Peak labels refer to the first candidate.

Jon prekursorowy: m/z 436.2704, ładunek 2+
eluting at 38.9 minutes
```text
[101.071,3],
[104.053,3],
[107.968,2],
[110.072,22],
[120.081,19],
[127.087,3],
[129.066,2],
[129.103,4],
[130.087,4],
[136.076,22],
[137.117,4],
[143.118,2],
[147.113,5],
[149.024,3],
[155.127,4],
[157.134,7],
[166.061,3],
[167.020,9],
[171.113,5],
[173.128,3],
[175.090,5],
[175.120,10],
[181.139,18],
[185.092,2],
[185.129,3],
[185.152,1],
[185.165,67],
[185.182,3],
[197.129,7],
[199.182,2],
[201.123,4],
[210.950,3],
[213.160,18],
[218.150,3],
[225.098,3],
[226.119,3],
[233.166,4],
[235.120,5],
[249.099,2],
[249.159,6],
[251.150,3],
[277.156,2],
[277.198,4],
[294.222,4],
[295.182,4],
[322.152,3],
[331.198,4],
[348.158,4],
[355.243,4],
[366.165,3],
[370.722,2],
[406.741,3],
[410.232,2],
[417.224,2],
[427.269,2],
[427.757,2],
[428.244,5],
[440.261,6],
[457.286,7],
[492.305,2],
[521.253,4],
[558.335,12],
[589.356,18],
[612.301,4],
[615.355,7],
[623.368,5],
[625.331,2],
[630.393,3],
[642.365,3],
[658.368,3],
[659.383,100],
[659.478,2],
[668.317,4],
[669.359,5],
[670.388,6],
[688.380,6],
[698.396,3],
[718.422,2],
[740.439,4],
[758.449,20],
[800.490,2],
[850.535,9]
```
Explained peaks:
| m/z | ion |
|---|---|
| 181.139 | y1 |
| 294.222 | y2 |
| 457.286 | y3 |
| 558.335 | y4 |
| 659.383 | y5 |
| 758.449 | y6 |
| 213.160 | b2 |
| 277.198 | y2-NH3 |
| 440.261 | y3-NH3 |
| 740.439 | y6-H2O |
| 370.722 | y6-H2O++ |
| 185.165 | a2 |
| 427.269 | precursor-H2O++ |
| 427.757 | precursor-NH3++ |
| 173.128 | internal VT-CO |
| 201.123 | internal VT |
| 249.159 | internal YI-CO |
| 277.156 | internal YI |
| 348.158 | internal TTY-H2O |
| 366.165 | internal TTY |
| 136.076 | imm. Y |
Putative peptide: IVTTYIR[+6.0201]
Estimated confidence: 99%
Alternatives: n/a
Modified residues: a heavy SILAC label on R7
Precursor error: -0.9 ppm
Intensity explained: 53%
From protein: Dynamin-2 (DNM2, P50570)
Protein positions: 459-465
Observed mass: 870.526 Da

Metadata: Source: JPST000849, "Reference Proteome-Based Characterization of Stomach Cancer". The specimen is from Homo sapiens. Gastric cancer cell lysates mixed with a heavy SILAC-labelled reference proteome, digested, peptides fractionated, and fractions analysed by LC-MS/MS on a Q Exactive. Sample details: strain: SNU-1; material: cells; health: stomach cancer; fraction: fraction 7. The peptides result from digestion with trypsin. Fragmentation: HCD; instrument: Q Exactive.